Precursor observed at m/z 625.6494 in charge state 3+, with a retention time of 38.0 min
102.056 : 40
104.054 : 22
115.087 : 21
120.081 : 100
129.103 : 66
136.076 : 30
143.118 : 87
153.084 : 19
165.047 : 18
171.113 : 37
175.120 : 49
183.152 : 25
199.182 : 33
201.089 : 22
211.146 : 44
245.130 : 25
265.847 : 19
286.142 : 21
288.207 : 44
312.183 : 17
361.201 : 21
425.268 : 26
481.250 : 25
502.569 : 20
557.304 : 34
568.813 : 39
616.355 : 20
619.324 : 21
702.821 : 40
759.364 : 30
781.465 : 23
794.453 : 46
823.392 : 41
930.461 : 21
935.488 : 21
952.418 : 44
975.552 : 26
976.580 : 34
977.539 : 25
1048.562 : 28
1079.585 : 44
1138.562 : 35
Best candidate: FPLLSDQEMM[Oxidation]ELLHR
Confidence in the match: 0.55
Other candidates: FPLLSDQEM[Oxidation]MELLHR [0.45]
From protein: RNA polymerase sigma factor (DEACI_2546, A0A8S0XC67); Protein positions: 13-27; Protein's organism: Acididesulfobacillus acetoxydans
Fragment ions for the first candidate: y1 at 175.120, y2 at 312.183, y3 at 425.268, y11 2+ at 702.821, y12 2+ at 759.364, b2 at 245.130, b8 at 930.461, Imm-E at 102.056, Imm-M at 104.054, Imm-F at 120.081

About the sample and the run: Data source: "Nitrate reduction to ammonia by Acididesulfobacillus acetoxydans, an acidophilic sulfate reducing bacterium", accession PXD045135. The sample material stems from Acididesulfobacillus acetoxydans. Experimental condition: strain: DSM 29876; material: cells; medium: anoxic basal medium with glycerol and yeast extract; time: mid-exponential phase; treatment: nitrate as electron acceptor (20 mM nitrate). Enzyme: trypsin. Instrument and fragmentation method: Orbitrap Exploris 480, HCD.